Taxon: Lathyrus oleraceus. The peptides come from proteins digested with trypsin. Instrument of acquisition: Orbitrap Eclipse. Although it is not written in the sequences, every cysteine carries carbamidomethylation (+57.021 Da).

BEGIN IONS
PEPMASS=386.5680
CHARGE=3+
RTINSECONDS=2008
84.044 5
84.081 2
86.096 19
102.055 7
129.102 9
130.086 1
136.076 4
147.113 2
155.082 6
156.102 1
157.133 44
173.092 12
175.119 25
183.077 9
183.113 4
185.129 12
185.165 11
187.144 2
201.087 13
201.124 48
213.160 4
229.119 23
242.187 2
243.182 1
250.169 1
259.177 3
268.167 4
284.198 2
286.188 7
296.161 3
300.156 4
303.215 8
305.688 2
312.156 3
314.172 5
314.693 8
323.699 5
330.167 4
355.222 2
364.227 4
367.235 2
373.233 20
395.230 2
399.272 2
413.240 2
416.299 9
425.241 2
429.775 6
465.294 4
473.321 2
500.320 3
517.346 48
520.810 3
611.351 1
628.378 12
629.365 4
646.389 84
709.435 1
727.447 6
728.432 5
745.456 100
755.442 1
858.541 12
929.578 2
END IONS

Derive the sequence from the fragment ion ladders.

The precursor has m/z 386.5680 and charge 3+, which gives a neutral mass of 1156.682 Da.

y series, C-terminal end first, starting from the mass of water plus a proton (19.018):
y1 175.119: +156.101 = R
y2 303.215: +128.096 = K
y3 416.299: +113.084 = L/I
y4 517.346: +101.047 = T
y5 646.389: +129.043 = E
y6 745.456: +99.067 = V
y7 858.541: +113.085 = L/I
y8 929.578: +71.037 = A
Gap from the last y ion to MH+: 228.11 = a gap that may be D + L/I, or E + V, or M + P (this step gives no order)

In the b series, reading runs from the N-terminus and begins at a proton (1.007):
b2 229.119: +228.112 = a gap that may be D + L/I, or E + V, or M + P (this step gives no order)
b3 300.156: +71.037 = A
b4 413.240: +113.084 = L/I

Sequence with mass gaps: [228.112]ALVETLKR. Mass does not tell L from I, so L stands for either.

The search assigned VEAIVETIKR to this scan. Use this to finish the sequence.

VE weighs 228.111, for the gap of 228.112.
Calculated mass 1156.682 Da; observed 1156.682 Da.

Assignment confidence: 99%
Identified fragments: {"745.456": "y6", "646.389": "y5", "201.124": "a2", "517.346": "y4", "157.133": "internal AI-CO", "175.119": "y1", "229.119": "b2", "373.233": "y6^2", "86.096": "imm(L/I)", "201.087": "internal EA", "858.541": "y7", "185.129": "internal AI", "628.378": "y5-H2O", "173.092": "internal EA-CO", "185.165": "internal IV-CO", "416.299": "y3", "183.077": "internal EA-H2O", "303.215": "y2", "314.693": "y5-H2O^2", "102.055": "imm(E)", "286.188": "y2-NH3", "429.775": "y7^2", "727.447": "y6-H2O", "314.172": "internal EAI", "323.699": "y5^2", "728.432": "y6-NH3", "84.044": "imm(E-H2O)", "330.167": "internal VET", "465.294": "y8^2", "300.156": "b3", "629.365": "y5-NH3", "364.227": "y6-H2O^2", "213.160": "internal IV", "520.810": "y9-H2O^2", "259.177": "y4^2", "296.161": "internal EAI-H2O", "500.320": "y4-NH3", "312.156": "internal VET-H2O", "84.081": "imm(K-NH3)", "284.198": "internal AIV", "399.272": "y3-NH3", "929.578": "y8", "413.240": "b4", "395.230": "b4-H2O", "242.187": "internal IK", "250.169": "y4-H2O^2"}